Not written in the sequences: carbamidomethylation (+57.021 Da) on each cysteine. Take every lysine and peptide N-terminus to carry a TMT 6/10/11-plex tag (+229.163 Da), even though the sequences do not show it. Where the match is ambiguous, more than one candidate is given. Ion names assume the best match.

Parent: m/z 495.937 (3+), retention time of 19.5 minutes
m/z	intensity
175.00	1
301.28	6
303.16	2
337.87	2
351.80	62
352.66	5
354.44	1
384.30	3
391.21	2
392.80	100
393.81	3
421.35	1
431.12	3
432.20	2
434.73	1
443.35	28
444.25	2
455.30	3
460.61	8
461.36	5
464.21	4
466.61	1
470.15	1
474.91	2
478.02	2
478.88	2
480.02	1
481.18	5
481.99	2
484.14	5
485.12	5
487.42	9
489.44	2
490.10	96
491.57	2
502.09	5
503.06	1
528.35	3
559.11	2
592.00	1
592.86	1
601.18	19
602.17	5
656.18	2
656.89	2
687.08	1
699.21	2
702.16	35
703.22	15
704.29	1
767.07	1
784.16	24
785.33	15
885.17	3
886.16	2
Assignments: y6^2+ at 392.80 | precursor-H2O^3+ at 490.10 | b6^2+ at 351.80 | b6 at 702.16 | y7^2+ at 443.35 | y6 at 784.16 | b5 at 601.18 | y6 13C at 785.33 | b6 13C at 703.22 | b5 13C at 602.17 | b4 at 502.09 | b8^2+ at 464.21 | y7 at 885.17 | y4 at 559.11 | b11^2+ at 656.18 | y7 13C at 886.16 | b4 13C at 503.06
Sequences that fit: {"SGGAVTPQQQQR": "secure"}
Monoisotopic mass: 1484.7898 Da
Share of listed intensity explained: 80%
Cleavages seen: 5 of 11

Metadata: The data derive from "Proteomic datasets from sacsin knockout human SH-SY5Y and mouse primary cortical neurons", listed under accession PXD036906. Sample: Mus musculus. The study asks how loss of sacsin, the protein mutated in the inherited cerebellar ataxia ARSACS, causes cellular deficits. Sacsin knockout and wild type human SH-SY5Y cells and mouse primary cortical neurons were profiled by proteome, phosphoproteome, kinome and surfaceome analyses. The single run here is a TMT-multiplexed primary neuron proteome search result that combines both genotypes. For digestion, trypsin was used. Fragmentation was carried out by CID. Fragment masses are of low resolution, good to about 0.5 m/z.